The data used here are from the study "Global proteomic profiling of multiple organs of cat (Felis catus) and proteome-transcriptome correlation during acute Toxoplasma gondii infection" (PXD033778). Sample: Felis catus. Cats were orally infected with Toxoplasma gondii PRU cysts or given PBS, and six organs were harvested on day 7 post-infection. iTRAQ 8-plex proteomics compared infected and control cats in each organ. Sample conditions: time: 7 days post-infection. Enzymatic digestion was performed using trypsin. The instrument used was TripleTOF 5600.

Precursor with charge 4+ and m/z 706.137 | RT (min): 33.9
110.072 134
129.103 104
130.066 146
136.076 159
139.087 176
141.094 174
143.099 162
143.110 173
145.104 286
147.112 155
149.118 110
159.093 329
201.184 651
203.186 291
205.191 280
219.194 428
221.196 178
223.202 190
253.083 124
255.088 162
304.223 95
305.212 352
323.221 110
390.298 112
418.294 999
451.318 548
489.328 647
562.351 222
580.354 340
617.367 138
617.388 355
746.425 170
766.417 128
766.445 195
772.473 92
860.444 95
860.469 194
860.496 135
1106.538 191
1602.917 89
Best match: (+304.21)-LAQENMDLFK(+304.21)EQWEK(+304.21) (99%)
Chemical formula: C106[13C]21H201N30[15N]3O36S; Intensity explained: 49%; Source protein: Catenin alpha 1 (CTNNA1, A0ABI7ZCV9); Species: Felis catus; Measured neutral mass: 2820.519 Da
Peak annotations: Imm-W (159.093), intact tag (305.212), a1+ (390.298), b1+ (418.294), y1+ (451.318), b2+ (489.328), y2-H2O+ (562.351), y2+ (580.354), b3+ (617.388), b4+ (746.425), y3+ (766.445), b5+ (860.469), b7+ (1106.538), y7+ (1602.917)